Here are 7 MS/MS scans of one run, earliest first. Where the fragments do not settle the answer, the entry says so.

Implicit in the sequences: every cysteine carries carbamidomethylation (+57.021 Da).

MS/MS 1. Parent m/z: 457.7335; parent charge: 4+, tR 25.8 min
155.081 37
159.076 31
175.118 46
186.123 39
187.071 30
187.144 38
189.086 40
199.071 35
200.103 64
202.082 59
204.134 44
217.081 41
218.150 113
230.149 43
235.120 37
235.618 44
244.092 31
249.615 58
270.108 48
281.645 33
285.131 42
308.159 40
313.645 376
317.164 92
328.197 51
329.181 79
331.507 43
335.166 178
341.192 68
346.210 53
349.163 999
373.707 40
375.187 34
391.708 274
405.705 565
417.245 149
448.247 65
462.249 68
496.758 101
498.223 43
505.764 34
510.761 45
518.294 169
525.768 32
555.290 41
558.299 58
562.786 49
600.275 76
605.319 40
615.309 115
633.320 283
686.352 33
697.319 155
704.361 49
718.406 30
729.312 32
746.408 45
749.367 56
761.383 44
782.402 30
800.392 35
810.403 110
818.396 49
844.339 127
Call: RM[+15.9949]GHAGALISGGADTAQAK (prob. 99%)
Formula: C74H126N26O26S | Calculated mass: 1826.9057 Da | Cleavages seen: 14 of 18 | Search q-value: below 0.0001 | Organism: Cupriavidus metallidurans
Peak identities:
mz,ion
159.076,internal-AD-CO
187.071,internal-AD
189.086,internal-DT-CO
199.071,internal-DT-H2O
200.103,internal-AQ
202.082,internal-SGG
217.081,internal-DT
218.150,y2
244.092,internal-GAD
249.615,b4++
285.131,b5++
308.159,y6-H2O++
313.645,b6++
317.164,y6++
328.197,y3-H2O
329.181,y3-NH3
346.210,y3
349.163,b7++
405.705,b8++
417.245,y4
462.249,b9++
496.758,b10-H2O++
498.223,b4
505.764,b10++
518.294,y5
562.786,b12++
615.309,y6-H2O
633.320,y6
686.352,y7-H2O
697.319,b7
704.361,y7
746.408,b8-CH4SO
761.383,y8
800.392,y9-H2O
810.403,b8
818.396,y9

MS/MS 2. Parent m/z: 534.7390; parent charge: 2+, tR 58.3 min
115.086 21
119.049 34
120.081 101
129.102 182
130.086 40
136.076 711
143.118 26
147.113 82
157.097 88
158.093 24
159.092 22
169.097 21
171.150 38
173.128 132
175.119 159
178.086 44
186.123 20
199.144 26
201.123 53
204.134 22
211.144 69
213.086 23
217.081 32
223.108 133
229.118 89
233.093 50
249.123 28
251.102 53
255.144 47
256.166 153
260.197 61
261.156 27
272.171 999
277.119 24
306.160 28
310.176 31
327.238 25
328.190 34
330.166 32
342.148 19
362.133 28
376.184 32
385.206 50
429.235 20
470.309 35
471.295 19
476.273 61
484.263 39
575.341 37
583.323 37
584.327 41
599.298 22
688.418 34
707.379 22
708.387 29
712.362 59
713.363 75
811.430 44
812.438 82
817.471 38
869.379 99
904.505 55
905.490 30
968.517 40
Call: YSYMDVYK (prob. 75%)
Peak identities:
mz,ion
129.102,y1-H2O
130.086,y1-NH3
136.076,Y immonium
147.113,y1
223.108,a2
233.093,b2-H2O
251.102,b2
310.176,y2
Further peaks fit a co-eluting peptide: YSELVSEIK (2+), giving y2 260.197, y4 476.273, y5 575.341, y7 817.471, y8 904.505

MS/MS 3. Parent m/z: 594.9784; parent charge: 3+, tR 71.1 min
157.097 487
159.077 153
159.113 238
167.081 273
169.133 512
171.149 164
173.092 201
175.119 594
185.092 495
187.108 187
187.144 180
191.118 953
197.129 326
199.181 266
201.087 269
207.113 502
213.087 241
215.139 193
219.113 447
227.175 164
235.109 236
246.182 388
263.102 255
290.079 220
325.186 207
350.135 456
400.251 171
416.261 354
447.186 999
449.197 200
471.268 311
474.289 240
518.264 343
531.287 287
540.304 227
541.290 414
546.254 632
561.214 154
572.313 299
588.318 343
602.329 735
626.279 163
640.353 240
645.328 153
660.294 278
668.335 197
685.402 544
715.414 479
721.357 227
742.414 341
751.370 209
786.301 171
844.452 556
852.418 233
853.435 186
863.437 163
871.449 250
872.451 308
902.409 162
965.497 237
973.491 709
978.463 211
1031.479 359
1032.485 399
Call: FM[+15.9949]HEVIEPVITPQAR (prob. 90%)
Formula: C80H127N21O23S | Calculated mass: 1781.9134 Da | Cleavages seen: 6 of 14 | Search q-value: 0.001 | Organism: Cupriavidus metallidurans
Peak identities:
mz,ion
175.119,y1
471.268,y4
561.214,b4
572.313,y5
685.402,y6
902.409,b7

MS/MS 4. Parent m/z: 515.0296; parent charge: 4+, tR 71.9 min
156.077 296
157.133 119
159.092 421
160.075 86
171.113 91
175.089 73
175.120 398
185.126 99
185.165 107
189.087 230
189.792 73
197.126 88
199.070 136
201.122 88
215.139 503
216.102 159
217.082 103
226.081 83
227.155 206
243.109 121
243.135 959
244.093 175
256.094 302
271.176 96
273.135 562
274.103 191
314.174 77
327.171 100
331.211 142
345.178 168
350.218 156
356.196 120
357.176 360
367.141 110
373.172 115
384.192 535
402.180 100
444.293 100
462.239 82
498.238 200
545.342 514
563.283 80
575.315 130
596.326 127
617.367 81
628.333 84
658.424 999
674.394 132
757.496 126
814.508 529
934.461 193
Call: VLHPVAGQPM[+15.9949]LSHVLDTAR (prob. 90%)
Formula: C90H149N27O26S | Calculated mass: 2056.0888 Da | Cleavages seen: 7 of 18 | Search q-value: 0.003 | Organism: Cupriavidus metallidurans
Peak identities:
mz,ion
175.120,y1
185.165,a2
350.218,b3
462.239,y4
575.315,y5
596.326,y11-CH4SO++
617.367,b6
628.333,y11++
674.394,b7
Further peaks fit a co-eluting peptide: DTGVITLGVR (2+), giving b2 217.082, b3 274.103, y3 331.211, b4 373.172, y4 444.293, y5 545.342, y6 658.424, y7 757.496

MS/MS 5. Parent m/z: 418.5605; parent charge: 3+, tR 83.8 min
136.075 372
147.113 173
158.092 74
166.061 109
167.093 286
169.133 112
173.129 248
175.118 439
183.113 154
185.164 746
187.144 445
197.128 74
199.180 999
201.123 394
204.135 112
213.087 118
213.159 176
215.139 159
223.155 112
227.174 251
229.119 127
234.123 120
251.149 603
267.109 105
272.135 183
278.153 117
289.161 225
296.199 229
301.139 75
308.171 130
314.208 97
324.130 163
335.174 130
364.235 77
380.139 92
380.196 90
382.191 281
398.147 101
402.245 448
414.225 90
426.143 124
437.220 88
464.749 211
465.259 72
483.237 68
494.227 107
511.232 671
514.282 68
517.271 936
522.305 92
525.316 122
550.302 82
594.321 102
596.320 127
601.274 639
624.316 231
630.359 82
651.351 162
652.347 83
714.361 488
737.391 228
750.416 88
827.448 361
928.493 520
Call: LHMELIDLNR (prob. 99%)
Formula: C54H92N16O16S | Calculated mass: 1252.6598 Da | Cleavages seen: 8 of 9 | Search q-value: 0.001 | Organism: Cupriavidus metallidurans
Peak identities:
mz,ion
158.092,y1-NH3
175.118,y1
223.155,a2
251.149,b2
272.135,y2-NH3
289.161,y2
380.139,internal-HME-H2O
382.191,b3
398.147,internal-HME
402.245,y3
483.237,a4
511.232,b4
517.271,y4
596.320,a5
624.316,b5
630.359,y5

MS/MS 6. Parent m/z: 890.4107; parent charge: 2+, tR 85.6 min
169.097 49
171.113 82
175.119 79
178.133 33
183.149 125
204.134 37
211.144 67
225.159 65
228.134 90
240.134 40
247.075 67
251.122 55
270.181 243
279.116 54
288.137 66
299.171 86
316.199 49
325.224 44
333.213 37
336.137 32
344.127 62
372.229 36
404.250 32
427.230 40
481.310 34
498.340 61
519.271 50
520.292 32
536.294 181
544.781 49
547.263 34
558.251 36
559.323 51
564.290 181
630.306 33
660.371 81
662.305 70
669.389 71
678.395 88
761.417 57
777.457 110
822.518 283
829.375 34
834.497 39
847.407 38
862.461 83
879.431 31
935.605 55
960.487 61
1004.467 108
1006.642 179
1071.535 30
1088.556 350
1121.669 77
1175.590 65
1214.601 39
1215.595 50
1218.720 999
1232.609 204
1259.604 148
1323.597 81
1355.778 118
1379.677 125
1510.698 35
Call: DMPIPAEM[+15.9949]FTQQAER (prob. 90%)
Formula: C75H118N20O26S2 | Calculated mass: 1778.7968 Da | Cleavages seen: 5 of 14 | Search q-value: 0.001 | Organism: Cupriavidus metallidurans
Peak identities:
mz,ion
175.119,y1
247.075,b2
344.127,b3
630.306,y11-CH4SO++
662.305,y11++
879.431,y7
1259.604,y11-CH4SO
1323.597,y11

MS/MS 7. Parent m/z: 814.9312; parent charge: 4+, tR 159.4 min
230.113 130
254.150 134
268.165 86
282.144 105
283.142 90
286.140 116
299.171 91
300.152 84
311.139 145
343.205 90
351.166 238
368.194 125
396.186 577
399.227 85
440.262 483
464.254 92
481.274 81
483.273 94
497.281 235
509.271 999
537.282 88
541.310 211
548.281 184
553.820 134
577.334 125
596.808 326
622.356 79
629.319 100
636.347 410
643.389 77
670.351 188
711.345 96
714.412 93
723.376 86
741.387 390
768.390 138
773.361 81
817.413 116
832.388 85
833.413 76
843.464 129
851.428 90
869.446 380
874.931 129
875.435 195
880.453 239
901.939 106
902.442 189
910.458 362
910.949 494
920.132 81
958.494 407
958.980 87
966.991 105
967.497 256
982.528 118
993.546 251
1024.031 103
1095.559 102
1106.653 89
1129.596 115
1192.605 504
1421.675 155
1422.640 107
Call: ATVHQVPFLLATQIESYTQFLQAETPPAR (prob. 90%)
Formula: C149H230N38O44 | Calculated mass: 3255.6928 Da | Cleavages seen: 13 of 28 | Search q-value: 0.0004 | Organism: Cupriavidus metallidurans
Peak identities:
mz,ion
254.150,b3-H2O
343.205,y3
440.262,y4
497.281,b9++
537.282,b5
541.310,y5
553.820,b10++
636.347,b6
670.351,y6
723.376,y7-H2O
741.387,y7
851.428,y8-H2O
869.446,y8
880.453,b8
982.528,y9
993.546,b9
1106.653,b10
1129.596,y10

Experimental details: The biological source of the sample is Cupriavidus metallidurans CH34. Cupriavidus metallidurans CH34 and its plasmid-free derivative AE104 were challenged with a toxic metal mix or starved of metals with EDTA and compared with untreated controls. Label-free bottom-up proteomics measured the proteome changes after 3 hours (1.5 cell duplications), in soluble and membrane fractions. Conditions of this sample: medium: Tris-buffered mineral salt medium with sodium gluconate. The digesting enzyme was trypsin. How were the spectra acquired? On Orbitrap Exploris 480, using HCD.